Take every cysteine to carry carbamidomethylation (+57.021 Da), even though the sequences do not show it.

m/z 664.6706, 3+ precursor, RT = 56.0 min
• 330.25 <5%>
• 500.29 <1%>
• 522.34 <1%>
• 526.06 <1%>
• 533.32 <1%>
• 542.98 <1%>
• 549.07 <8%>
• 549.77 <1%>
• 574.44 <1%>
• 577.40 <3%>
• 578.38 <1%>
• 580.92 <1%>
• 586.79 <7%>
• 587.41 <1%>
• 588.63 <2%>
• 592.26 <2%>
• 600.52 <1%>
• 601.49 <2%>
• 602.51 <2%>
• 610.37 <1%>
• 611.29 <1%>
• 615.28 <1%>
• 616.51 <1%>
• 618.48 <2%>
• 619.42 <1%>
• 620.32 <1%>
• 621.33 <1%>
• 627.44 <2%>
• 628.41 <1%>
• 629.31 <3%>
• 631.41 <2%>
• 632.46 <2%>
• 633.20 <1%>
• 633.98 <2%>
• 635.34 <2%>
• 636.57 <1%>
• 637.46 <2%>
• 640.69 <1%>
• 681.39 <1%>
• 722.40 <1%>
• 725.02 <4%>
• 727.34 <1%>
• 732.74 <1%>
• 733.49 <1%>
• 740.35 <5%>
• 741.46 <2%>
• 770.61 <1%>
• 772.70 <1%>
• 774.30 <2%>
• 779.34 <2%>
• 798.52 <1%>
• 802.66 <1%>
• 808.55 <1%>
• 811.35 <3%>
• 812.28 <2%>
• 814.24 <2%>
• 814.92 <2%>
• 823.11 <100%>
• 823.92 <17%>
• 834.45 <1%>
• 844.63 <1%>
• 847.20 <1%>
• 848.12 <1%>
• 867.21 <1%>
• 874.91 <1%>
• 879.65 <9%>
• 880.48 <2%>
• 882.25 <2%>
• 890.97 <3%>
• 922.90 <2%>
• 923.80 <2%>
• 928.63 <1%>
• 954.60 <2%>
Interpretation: FSIPVSWHNLAYSANGTK
Confidence: very high, 99%
PTMs: none | Chemical formula: C92H134N24O26 | Mass error: -0.1 ppm | Backbone bonds with an ion: 7 of 17 | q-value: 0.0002 | From protein: ABC transporter (TCDM_08166, V5D8T8) | Protein positions: 70-87 | Precursor neutral mass: 1990.990 Da | Order not shown by the fragments: F1-S2, P4-V5, S6-L10, S13-T17
Ions assigned: 577.40 = y6, 740.35 = y7, 811.35 = y8, 725.02 = y13 2+, 823.11 = y15 2+, 549.07 = y15 3+, 879.65 = y16 2+, 586.79 = y16 3+, 923.80 = b17 2+, 330.25 = b3-H2O, 578.38 = y6 isotope, 741.46 = y7 isotope

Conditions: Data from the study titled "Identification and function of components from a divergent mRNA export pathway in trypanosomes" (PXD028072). Species of origin: Trypanosoma cruzi Dm28c. Conditions of this sample: strain: Dm28c; genotype: wild type. Proteins were proteolysed with trypsin. Instrument used: LTQ Orbitrap XL ETD. Fragment tolerance: 0.5 m/z.